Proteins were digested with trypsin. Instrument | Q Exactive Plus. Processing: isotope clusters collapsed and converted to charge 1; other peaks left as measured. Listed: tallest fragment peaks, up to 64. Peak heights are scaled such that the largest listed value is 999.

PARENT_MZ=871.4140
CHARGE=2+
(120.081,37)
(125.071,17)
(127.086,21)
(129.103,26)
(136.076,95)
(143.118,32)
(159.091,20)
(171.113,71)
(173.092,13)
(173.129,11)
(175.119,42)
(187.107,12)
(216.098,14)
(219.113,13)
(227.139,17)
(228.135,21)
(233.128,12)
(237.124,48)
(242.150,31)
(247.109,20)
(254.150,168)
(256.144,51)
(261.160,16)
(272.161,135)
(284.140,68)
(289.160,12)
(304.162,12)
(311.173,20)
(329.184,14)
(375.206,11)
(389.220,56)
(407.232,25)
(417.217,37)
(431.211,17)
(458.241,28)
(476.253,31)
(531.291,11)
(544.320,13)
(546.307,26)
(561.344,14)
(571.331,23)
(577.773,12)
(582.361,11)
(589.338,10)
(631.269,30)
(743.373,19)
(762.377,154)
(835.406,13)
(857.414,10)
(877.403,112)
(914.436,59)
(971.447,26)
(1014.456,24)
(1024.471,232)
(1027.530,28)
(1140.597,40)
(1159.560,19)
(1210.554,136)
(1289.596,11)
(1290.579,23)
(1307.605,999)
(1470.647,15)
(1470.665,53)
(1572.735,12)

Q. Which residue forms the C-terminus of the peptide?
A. Arginine [R].

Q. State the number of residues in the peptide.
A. It has 15 residues.

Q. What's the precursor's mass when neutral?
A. The expression (m/z − 1.00728) × 2 evaluates to 1740.813 Da.

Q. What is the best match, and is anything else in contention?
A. {"VATYPWFDSETNGVR": "secure, 99%"}

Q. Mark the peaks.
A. 120.081 -> imm(F), 136.076 -> imm(Y), 143.118 -> a2, 159.091 -> imm(W), 171.113 -> b2, 173.092 -> int AT, 175.119 -> y1, 216.098 -> int TN, 254.150 -> b3-H2O, 256.144 -> int PW-CO, 272.161 -> b3, 284.140 -> int PW, 417.217 -> b4-H2O, 431.211 -> int PWF, 546.307 -> y5, 762.377 -> y7, 877.403 -> y8, 1024.471 -> y9, 1210.554 -> y10, 1289.596 -> y11-H2O, 1290.579 -> y11-NH3, 1307.605 -> y11, 1470.665 -> y12

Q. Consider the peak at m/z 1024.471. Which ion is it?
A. m/z 1024.471 = y9; the last 9 residues (FDSETNGVR), charge 1+.

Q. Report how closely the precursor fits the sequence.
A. Expected m/z 871.4127; deviation +1.5 ppm.

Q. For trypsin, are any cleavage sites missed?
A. No.

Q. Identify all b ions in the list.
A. b2 and b3.